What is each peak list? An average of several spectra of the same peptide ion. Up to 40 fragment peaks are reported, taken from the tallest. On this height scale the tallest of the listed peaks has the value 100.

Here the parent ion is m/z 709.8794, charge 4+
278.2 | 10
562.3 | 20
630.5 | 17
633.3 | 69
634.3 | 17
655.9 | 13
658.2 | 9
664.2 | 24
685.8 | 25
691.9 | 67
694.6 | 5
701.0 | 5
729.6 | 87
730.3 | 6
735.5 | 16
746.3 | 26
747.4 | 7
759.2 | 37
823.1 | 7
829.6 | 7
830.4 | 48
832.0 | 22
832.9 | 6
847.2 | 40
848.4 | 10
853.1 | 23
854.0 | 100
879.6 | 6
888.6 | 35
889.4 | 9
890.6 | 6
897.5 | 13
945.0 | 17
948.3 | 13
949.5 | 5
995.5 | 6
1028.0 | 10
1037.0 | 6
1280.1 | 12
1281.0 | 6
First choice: MMAC(+57.02)AVIFETRPALALITTIANVAMK
Chance of being right: 90%
Modified residues: carbamidomethylation on C4
Backbone bonds with an ion: 10 of 25
Protein match: Vitellogenin-2 (VTG2, P02845)
Residues: 552-577
Species: Gallus gallus
Identified fragments:
- 278.2: y2
- 562.3: y5
- 633.3: y6
- 634.3: y6 iso1
- 655.9: b11^2
- 664.2: b6
- 746.3: y7
- 747.4: y7 iso1
- 759.2: b7-18
- 823.1: b15-18^2
- 832.0: b15^2
- 847.2: y8
- 853.1: y24-18^3 or y24-17^3
- 879.6: b16-18^2
- 888.6: b16^2
- 945.0: b17^2
- 948.3: y9 or y18-18^2
- 995.5: b18^2
- 1037.0: b19-18^2
- 1280.1: b24^2

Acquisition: The biological material was derived from Gallus gallus. The experiment used CID for fragmentation. Low-resolution MS/MS; allow 0.5 m/z on fragment masses.